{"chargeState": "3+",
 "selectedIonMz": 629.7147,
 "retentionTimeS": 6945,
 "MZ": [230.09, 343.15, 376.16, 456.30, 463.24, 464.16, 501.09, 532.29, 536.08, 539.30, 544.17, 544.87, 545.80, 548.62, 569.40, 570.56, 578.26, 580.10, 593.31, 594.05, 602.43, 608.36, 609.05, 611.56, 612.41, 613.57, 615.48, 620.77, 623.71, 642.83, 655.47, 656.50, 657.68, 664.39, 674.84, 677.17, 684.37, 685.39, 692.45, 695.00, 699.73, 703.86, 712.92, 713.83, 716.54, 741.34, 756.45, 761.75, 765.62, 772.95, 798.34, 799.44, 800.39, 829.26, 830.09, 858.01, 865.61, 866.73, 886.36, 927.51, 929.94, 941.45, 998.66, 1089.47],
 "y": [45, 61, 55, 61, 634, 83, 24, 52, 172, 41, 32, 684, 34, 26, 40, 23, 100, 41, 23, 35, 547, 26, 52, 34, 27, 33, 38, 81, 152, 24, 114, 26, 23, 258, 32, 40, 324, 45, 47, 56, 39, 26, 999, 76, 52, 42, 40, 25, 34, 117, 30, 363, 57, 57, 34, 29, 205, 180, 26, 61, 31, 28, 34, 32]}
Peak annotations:
712.92: b10^2
544.87: y7^2
463.24: y2
602.43: y8^2
799.44: b5
684.37: b4
536.08: y7-H2O^2 or y7-NH3^2
623.71: p-H2O^3
772.95: y11^2
655.47: b9^2
578.26: y3
464.16: y2 M+1
343.15: b1
456.30: b2
927.51: b6
800.39: b5 M+1
376.16: y1
685.39: b4 M+1
569.40: b3
756.45: b11^2
Top candidate: [TMT6plex]-LLIDDQLLRN[Deamidated]SK[TMT6plex] 0.99
PTMs: a TMT 6/10/11-plex tag on the N-terminus, deamidation on N10 and a TMT 6/10/11-plex tag on K12 | Formula: C78[13C]8H149N19[15N]2O25 | From protein: Laminin subunit alpha-3 (LAMA3, Q16787) | Location: 2862-2873

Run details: Species sampled: Homo sapiens. Proteolysis was carried out with trypsin. Tandem mass spectra were obtained on Orbitrap Fusion by means of CID fragmentation. The fragment scans are low resolution (about ±0.5 m/z).